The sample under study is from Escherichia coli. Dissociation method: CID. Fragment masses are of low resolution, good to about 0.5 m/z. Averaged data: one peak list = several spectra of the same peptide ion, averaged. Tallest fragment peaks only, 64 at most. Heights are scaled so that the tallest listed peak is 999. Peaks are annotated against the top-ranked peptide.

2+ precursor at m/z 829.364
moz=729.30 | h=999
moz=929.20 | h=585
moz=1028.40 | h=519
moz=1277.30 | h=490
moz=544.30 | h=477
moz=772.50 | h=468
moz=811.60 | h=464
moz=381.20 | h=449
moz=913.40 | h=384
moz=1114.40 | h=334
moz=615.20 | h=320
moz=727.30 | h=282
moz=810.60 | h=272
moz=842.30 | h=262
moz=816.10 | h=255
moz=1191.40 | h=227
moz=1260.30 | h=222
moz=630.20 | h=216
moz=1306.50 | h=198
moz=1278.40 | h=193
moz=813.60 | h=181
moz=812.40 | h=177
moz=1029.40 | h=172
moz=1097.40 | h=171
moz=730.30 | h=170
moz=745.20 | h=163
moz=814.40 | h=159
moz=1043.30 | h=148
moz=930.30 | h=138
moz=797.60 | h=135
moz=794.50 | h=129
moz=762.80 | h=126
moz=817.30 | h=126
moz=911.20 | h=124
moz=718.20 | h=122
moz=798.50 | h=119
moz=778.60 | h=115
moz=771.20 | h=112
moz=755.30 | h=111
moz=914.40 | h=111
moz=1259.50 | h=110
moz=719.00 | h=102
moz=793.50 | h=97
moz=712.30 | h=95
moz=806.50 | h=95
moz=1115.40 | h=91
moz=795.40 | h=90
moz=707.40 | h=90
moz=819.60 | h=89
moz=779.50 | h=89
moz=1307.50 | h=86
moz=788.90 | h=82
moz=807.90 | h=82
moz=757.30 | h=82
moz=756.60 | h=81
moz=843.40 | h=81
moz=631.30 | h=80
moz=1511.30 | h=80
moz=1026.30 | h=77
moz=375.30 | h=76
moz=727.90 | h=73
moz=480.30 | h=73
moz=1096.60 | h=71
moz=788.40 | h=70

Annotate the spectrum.
729.30 y6+; 929.20 b8+; 1028.40 y9+; 544.30 y4+; 381.20 y3+; 913.40 y8+; 1114.40 b10+; 615.20 y5+; 727.30 b6-H2O+ or y12++; 842.30 y7+; 816.10 b7+; 1191.40 y10+; 630.20 b5+; 1306.50 y11+; 1029.40 y9+ iso1; 1097.40 b10-NH3+; 730.30 y6+ iso1; 745.20 b6+; 1043.30 b9+; 930.30 b8+ iso1; 914.40 y8+ iso1; 1259.50 b11-H2O+; 712.30 y6-NH3+; 1115.40 b10+ iso1; 1307.50 y11+ iso1; 843.40 y7+ iso1; 631.30 b5+ iso1; 1026.30 b9-NH3+; 1096.60 b10-H2O+; 788.40 a7+

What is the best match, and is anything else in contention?
GFFDYDALNAYSM[Oxidation]K (firm)

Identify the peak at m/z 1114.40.
For m/z 1114.40, the assignment is b10+: the first 10 residues (GFFDYDALNA), charge 1+.

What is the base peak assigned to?
m/z 729.30, ion y6+, the last 6 residues (NAYSMK), charge 1+.

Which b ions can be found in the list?
b5, b6, b7, b8, b9 and b10.

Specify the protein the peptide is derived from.
Polyphosphate kinase (ppk, P0A7B1), residues 213 to 226.